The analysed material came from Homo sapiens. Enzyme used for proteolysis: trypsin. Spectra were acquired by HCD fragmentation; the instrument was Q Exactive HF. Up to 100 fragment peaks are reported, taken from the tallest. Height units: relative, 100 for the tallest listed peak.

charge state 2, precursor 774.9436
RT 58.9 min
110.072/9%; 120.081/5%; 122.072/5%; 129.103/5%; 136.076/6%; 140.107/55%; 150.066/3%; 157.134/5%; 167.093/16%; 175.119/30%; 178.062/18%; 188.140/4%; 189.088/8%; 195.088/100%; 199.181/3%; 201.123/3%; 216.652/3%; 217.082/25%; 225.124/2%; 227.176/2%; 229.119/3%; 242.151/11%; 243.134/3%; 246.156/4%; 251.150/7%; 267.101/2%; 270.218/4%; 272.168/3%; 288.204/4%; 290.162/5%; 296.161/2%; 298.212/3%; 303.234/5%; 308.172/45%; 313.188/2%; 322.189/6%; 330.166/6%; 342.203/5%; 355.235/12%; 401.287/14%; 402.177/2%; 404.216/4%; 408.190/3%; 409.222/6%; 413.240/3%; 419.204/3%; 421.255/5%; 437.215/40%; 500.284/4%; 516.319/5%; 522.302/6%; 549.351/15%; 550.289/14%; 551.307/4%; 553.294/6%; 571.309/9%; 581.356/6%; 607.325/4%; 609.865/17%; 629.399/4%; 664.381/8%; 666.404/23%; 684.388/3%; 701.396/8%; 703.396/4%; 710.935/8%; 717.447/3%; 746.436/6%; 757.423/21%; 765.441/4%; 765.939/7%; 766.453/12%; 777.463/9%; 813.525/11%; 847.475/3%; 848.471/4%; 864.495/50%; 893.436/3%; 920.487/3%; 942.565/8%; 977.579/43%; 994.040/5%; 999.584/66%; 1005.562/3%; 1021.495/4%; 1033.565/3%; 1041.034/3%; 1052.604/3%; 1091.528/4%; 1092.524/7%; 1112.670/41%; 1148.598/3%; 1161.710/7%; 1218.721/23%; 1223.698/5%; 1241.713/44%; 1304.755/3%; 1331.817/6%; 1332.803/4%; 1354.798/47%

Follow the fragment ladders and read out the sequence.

At charge 2+, a precursor m/z of 774.9436 gives a neutral mass of 1547.873 Da.

y-ion ladder, read starting at the C-terminus, from H2O plus a proton (19.018):
y1 175.119: +156.101 = R
y2 288.204: +113.085 = L/I
y3 401.287: +113.083 = L/I
y4 516.319: +115.032 = D
y5 629.399: +113.080 = L/I
y(n) 813.525: +184.126 = a gap consistent with A + L/I
y(n) 942.565: +129.040 = E
y(n) 999.584: +57.019 = G
y(n) 1112.670: +113.086 = L/I
y(n) 1241.713: +129.043 = E
y(n) 1354.798: +113.085 = L/I
Delta (MH+ - last y): 194.08 = a gap consistent with G + H

Here is the b series, read from the N-terminus and starting from a proton (1.007):
b2 195.088: +194.081 = a gap consistent with G + H
b3 308.172: +113.084 = L/I
b4 437.215: +129.043 = E
b6 607.325: +170.110 = a gap consistent with A + V, or G + L/I
b(n) 920.487: +313.162 = a stretch that the mass alone does not identify
b(n) 1033.565: +113.078 = L/I
b(n) 1148.598: +115.033 = D
How far from the last b ion to MH+ minus water? 382.27 = a stretch that the mass alone does not identify

Putting the steps together: {194.081}LELGE{184.126}LDLLR. This is not a full sequence. Read L as L or I.

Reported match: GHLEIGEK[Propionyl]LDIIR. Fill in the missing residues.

The gap of 194.081 is GH, calculated 194.080.
The gap of 184.126 is K[Propionyl], calculated 184.121.
Whole peptide: calculated 1547.867 Da, measured 1547.873.

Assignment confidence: high
Peaks accounted for:
m/z 110.072: immonium H
m/z 167.093: a2
m/z 175.119: y1
m/z 195.088: b2
m/z 199.181: internal II-CO
m/z 201.123: internal LD-CO
m/z 225.124: internal LE-H2O
m/z 227.176: internal II
m/z 229.119: internal LD
m/z 243.134: internal LE
m/z 251.150: internal HL
m/z 270.218: internal K[Propionyl]L-CO
m/z 288.204: y2
m/z 290.162: b3-H2O
m/z 298.212: internal K[Propionyl]L
m/z 308.172: b3
m/z 342.203: internal LDI
m/z 401.287: y3
m/z 409.222: a4
m/z 413.240: internal K[Propionyl]LD
m/z 419.204: b4-H2O
m/z 437.215: b4
m/z 516.319: y4
m/z 607.325: b6
m/z 629.399: y5
m/z 746.436: y12++
m/z 765.939: p-H2O++
m/z 813.525: y6
m/z 920.487: b8
m/z 942.565: y7
m/z 999.584: y8
m/z 1033.565: b9
m/z 1112.670: y9
m/z 1148.598: b10
m/z 1223.698: y10-H2O
m/z 1241.713: y10
m/z 1354.798: y11